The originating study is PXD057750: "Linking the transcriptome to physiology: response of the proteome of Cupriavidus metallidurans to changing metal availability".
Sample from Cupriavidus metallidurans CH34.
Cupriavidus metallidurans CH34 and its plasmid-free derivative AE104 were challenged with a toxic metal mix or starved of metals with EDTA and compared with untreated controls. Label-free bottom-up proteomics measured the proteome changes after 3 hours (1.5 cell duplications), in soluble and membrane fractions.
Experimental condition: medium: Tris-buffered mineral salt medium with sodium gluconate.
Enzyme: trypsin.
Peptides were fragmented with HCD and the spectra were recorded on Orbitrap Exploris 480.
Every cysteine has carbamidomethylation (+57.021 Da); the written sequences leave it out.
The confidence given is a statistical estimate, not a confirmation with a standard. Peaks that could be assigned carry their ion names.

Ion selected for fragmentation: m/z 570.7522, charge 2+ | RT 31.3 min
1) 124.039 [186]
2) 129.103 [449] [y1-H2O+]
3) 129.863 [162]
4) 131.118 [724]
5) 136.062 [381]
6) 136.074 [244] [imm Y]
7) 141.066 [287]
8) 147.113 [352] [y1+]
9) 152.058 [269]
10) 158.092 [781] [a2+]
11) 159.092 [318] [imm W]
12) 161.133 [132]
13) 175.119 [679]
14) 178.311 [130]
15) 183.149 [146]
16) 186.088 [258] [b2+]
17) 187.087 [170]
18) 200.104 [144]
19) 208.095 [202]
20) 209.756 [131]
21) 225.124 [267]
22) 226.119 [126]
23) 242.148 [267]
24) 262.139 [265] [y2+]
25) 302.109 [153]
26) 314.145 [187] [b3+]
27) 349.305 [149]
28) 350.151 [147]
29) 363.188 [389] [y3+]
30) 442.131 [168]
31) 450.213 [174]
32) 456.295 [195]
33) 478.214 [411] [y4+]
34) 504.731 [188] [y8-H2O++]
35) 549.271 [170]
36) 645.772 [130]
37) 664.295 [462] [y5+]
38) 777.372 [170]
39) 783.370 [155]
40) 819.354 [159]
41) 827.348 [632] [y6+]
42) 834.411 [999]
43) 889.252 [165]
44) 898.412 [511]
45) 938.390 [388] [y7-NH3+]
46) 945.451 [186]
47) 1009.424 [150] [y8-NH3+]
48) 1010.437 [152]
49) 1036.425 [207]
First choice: NAQYWDTDK 99%
Intensity explained: 39%; Bonds covered: 7 of 8; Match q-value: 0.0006; Source protein: ABC-type dipeptide/oligopeptide/nickel transport system, substrate binding protein (dppA, Q1LEI6); Residues: 245-253; Measured neutral mass: 1139.490 Da; Stretches of unproven order: N1-A2